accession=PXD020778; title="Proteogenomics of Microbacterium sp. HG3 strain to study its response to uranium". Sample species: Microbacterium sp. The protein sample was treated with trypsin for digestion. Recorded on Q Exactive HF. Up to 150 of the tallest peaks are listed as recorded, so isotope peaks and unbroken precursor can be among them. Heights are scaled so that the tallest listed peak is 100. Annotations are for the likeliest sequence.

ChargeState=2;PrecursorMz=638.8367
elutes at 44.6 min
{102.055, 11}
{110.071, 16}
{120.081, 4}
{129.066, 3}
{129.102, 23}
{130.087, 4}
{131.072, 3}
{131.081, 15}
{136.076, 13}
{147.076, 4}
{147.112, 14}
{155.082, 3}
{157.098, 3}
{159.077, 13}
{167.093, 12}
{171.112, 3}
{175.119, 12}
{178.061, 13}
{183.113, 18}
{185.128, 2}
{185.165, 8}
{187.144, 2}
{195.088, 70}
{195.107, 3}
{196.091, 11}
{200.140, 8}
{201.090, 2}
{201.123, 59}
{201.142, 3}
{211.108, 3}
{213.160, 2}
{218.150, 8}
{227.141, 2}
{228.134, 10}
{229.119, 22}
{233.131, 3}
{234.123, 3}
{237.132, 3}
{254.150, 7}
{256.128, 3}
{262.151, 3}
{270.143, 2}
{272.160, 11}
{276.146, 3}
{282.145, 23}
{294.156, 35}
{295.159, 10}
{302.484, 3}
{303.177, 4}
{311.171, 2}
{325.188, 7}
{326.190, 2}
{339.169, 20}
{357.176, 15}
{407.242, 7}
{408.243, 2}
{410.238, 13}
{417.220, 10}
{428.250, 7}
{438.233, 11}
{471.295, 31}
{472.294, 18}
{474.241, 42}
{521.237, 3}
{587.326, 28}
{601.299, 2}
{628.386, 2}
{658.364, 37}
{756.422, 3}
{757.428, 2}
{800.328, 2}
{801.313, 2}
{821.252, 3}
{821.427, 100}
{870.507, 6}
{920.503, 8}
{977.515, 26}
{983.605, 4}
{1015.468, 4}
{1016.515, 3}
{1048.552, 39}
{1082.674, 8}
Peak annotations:
175.119,y(1) +R
303.177,y(3) +GA
417.220,y(5) +GG
474.241,y(6) +G
587.326,y(7) +L
658.364,y(8) +A
821.427,y(9) +Y
920.503,y(10) +V
977.515,y(11) +G
1048.552,y(12) +A
229.119,b(2) +EV
357.176,b(4) +AG
211.108,b(2)-H2O
282.145,b(3)-H2O
339.169,b(4)-H2O
438.233,b(5)-H2O
601.299,b(6)-H2O
102.055,a(1)
201.123,a(2)
272.160,a(3)
129.066,internal AG
129.102,internal GV-CO
157.098,internal GV
171.112,internal VA
185.128,internal AL
228.134,internal VAG
136.076,immonium Y
Best hit: EVAGVYALGGGGAR - near certain
Theoretical neutral mass: 1275.6571 Da; Explained intensity: 55%; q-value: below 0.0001; Order not shown by the fragments: E1-V2, G12-A13
Probable co-eluting peptide: GHVLLEGVPGVAK, 2+, precursor 638.37. Ions: y(1) 147.112, b(2) 195.088, y(2) 218.150, b(3) 294.156, b(4) 407.242, y(5) 471.295, y(8) 756.422